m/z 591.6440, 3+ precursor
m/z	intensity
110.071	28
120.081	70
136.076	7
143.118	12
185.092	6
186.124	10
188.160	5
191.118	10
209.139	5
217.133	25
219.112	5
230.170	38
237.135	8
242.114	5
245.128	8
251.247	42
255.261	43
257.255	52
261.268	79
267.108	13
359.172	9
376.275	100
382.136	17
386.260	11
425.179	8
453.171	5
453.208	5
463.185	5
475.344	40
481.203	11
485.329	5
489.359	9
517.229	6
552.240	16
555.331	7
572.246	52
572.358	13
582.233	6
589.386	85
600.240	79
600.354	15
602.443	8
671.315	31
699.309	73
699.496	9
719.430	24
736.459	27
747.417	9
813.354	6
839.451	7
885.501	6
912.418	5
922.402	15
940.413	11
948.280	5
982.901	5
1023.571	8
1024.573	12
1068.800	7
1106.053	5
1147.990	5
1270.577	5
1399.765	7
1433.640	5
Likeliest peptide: FADEHVPGSPFNVK[TMT6plex]
Reliability: 0.99
Modifications: a TMT 6/10/11-plex tag on K14 | Explained intensity: 65% | Bonds covered: 9 of 13 | Species: Mytilus galloprovincialis | Precursor neutral mass: 1771.910 Da
Marked peaks:
376.275  y1
475.344  y2
589.386  y3
736.459  y4
219.112  b2
463.185  b4
600.240  b5
699.309  b6
940.413  b9
572.358  y3-NH3
719.430  y4-NH3
582.233  b5-H2O
922.402  b9-H2O
191.118  a2
572.246  a5
671.315  a6
912.418  a9
185.092  int SP
209.139  int HV-CO
217.133  int PF-CO
237.135  int HV
242.114  int PGS
245.128  int PF
267.108  int EH
359.172  int PFN
382.136  int DEH
453.171  int ADEH
481.203  int DEHV
110.071  imm H
120.081  imm F
230.170  intact tag

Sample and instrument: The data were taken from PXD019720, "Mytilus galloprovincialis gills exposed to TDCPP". This one is from Mytilus galloprovincialis. Conditions of this sample: run type: fraction series; material: gills; mixed conditions: control, solvent control (acetone) and TDCPP 10 µg/L at 7 and 28 days; extract: high pH reversed-phase peptide fraction; fraction: fraction 4. The proteins had been digested by trypsin. Recorded on LTQ Orbitrap Elite.